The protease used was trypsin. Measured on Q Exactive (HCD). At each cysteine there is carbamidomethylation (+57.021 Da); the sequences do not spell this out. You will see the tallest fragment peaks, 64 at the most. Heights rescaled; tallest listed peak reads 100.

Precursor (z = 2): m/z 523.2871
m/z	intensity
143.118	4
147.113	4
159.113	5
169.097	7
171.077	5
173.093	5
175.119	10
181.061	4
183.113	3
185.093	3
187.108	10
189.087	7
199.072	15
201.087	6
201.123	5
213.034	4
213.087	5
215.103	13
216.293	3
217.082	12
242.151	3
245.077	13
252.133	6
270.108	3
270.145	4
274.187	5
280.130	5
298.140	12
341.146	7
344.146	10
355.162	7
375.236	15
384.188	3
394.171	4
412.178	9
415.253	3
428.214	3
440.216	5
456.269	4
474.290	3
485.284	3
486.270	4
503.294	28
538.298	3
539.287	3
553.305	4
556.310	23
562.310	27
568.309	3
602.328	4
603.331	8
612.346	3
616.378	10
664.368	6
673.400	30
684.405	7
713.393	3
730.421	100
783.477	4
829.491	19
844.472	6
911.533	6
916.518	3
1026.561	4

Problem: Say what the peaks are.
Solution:
- 175.119: y1
- 274.187: y2
- 375.236: y3
- 503.294: y4
- 616.378: y5
- 673.400: y6
- 730.421: y7
- 829.491: y8
- 415.253: y8^2
- 916.518: y9
- 217.082: b2
- 485.284: y4-18
- 486.270: y4-17
- 713.393: y7-17
- 199.072: b2-18
- 298.140: b3-18
- 355.162: b4-18
- 189.087: a2
- 159.113: int. SV-28
- 169.097: int. SV-18
- 183.113: int. TV-18
- 187.108: int. SV
- 201.123: int. TV
- 242.151: int. LQ

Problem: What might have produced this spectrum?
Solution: ESVGGLQTVR, probability 0.99